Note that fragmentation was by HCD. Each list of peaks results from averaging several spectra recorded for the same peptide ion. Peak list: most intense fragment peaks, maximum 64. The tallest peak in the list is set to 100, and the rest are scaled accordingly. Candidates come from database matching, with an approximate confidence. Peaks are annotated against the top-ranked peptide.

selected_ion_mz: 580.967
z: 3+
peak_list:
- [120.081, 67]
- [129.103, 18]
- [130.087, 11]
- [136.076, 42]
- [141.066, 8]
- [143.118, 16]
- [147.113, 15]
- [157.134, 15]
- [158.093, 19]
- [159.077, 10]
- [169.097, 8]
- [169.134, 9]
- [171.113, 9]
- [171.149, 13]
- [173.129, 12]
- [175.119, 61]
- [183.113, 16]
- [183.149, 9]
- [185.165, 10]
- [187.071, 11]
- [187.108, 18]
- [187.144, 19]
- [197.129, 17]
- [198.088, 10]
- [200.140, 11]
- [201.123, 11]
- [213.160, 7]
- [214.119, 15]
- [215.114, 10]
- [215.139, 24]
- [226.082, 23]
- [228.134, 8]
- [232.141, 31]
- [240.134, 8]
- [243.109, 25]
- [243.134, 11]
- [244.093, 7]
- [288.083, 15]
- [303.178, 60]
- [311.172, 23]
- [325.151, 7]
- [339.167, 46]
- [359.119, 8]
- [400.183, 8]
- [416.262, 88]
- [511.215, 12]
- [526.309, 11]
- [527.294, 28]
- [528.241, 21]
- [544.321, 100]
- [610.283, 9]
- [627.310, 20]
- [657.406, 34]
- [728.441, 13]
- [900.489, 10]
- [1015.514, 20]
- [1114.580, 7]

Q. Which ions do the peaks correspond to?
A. 175.119 = y1 +R, 232.141 = y2 +G, 303.178 = y3 +A, 416.262 = y4 +L, 544.321 = y5 +Q, 657.406 = y6 +L, 728.441 = y7 +A, 900.489 = y9 +GD, 1015.514 = y10 +D, 1114.580 = y11 +V, 187.071 = b2 +AD, 400.183 = b4 +VN, 528.241 = b5 +Q, 627.310 = b6 +V, 158.093 = y1-NH3, 215.114 = y2-NH3, 527.294 = y5-NH3, 511.215 = b5-NH3, 610.283 = b6-NH3, 159.077 = a2, 200.140 = QV-CO internal, 214.119 = VN internal, 228.134 = QV internal, 243.109 = NQ internal, 244.093 = GDA internal, 288.083 = DGD internal, 359.119 = DGDA internal

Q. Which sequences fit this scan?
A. ADVNQVVDGDALQLAGR 99%

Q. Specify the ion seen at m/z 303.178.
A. The m/z 303.178 peak is y3, meaning the last 3 residues (AGR), charge 1+.